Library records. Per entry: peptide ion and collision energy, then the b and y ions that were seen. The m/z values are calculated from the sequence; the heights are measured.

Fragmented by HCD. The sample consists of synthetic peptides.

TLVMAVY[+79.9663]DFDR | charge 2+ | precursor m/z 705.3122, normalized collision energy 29
175.119	10	y1
215.139	81	b2
290.146	3	y2
314.207	44	b3
437.214	10	y3
445.248	4	b4
447.673	5	y6(2+)
483.192	11	y7(2+)
516.285	5	b5
548.712	14	y8(2+)
552.241	7	y4
598.246	5	y9(2+)
795.271	40	y5
894.339	50	y6
965.376	93	y7
1096.417	100	y8
1195.485	45	y9

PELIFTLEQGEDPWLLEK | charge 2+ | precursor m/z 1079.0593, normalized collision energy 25
147.113	7	y1
227.103	28	b2
276.155	24	y2
340.187	83	b3
389.239	41	y3
453.271	62	b4
502.324	21	y4
600.339	38	b5
701.387	21	b6
785.456	100	y6
814.471	14	b7
900.483	24	y7
943.513	31	b8
1029.525	17	y8
1071.572	31	b9
1086.547	62	y9
1128.594	7	b10
1214.605	41	y10
1257.636	17	b11
1343.648	66	y11
1372.663	48	b12
1456.732	38	y12
1557.780	55	y13
1704.848	62	y14
1768.879	7	b15
1817.932	14	y15
1881.963	7	b16

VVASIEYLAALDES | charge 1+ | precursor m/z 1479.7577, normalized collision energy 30
199.144	24	b2
270.181	22	b3
357.213	29	b4
470.297	31	b5
534.241	8	y5
599.340	80	b6
718.362	16	y7
762.403	100	b7
875.487	59	b8
946.524	55	b9

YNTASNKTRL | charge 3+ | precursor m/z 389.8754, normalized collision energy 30
278.114	18	b2
288.203	9	y2
316.198	12	y5(2+)
359.714	53	y6(2+)
389.251	53	y3
395.233	56	y7(2+)
445.756	94	y8(2+)
502.778	75	y9(2+)
517.346	33	y4
631.389	36	y5
718.421	100	y6
789.458	73	y7